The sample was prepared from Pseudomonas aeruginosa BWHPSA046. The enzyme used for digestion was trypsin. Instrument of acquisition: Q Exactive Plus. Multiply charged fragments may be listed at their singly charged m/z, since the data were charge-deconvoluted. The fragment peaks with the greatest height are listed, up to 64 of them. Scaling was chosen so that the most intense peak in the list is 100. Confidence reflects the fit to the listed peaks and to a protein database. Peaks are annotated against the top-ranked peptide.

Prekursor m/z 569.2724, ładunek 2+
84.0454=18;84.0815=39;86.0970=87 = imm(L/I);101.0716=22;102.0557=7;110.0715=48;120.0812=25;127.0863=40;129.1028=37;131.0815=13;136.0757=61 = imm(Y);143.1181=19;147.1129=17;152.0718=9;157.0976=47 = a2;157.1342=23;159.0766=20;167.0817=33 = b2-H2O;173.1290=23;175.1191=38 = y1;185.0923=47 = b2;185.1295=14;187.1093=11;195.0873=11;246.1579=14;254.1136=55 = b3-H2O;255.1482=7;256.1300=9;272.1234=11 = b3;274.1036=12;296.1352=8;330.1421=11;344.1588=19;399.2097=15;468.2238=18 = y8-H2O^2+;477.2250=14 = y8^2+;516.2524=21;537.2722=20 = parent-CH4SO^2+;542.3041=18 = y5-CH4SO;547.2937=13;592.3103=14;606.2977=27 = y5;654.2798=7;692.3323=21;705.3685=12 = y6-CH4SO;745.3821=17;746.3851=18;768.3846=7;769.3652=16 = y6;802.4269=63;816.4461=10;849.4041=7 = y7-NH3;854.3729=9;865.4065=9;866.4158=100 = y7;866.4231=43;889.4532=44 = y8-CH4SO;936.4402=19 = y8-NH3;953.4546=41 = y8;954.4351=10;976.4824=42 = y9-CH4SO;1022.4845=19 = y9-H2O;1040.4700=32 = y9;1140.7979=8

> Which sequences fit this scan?
#1 PSSPYGM[+15.9949]NIR 99%